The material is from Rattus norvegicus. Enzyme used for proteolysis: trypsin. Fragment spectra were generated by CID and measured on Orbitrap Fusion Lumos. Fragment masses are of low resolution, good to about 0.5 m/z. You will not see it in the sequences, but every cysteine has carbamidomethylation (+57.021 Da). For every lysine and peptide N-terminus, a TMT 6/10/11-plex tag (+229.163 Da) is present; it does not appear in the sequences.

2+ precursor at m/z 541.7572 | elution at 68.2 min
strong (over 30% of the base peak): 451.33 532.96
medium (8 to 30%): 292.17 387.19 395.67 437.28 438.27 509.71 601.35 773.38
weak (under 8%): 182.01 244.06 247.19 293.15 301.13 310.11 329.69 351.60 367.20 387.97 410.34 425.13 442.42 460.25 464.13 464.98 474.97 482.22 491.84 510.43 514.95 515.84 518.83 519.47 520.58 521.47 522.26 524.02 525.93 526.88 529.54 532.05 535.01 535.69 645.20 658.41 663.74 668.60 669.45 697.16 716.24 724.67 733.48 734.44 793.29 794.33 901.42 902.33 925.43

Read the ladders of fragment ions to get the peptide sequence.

Charge 2+ and m/z 541.7572 put the neutral mass of the precursor at 1081.500 Da.

y series read C-terminus first; origin at water plus a proton (19.018):
y2 310.11: +291.09 = a gap (could be C(+57.02) + M, or Q + Y, in either order)
y(n) 645.20: +335.09 = residues not identified by this step
y(n) 716.24: +71.04 = A
Step from the last y ion to MH+: 366.27 = H with the terminal +229.16

Reading from the N-terminal end, the b series starts at a proton (1.007):
b1 367.20: +366.19 = H with the terminal +229.16
b2 438.27: +71.07 = A
b3 601.35: +163.08 = Y
b4 658.41: +57.06 = G
b5 773.38: +114.97 = D
b6 901.42: +128.04 = Q
Final b -> MH+ less water: 163.08 = Y

Peptide: HAYGDQY | calculated mass: 1081.503 Da.

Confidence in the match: 99%
Identified fragments:
451.33,b6^2
532.96,parent-H2O^2
773.38,b5
387.19,b5^2
601.35,b3
438.27,b2
292.17,y2-H2O
645.20,y5
310.11,y2
901.42,b6
367.20,b1
464.13,y4-H2O
658.41,b4
329.69,b4^2
716.24,y6
902.33,b6+i
464.98,y4-H2O+i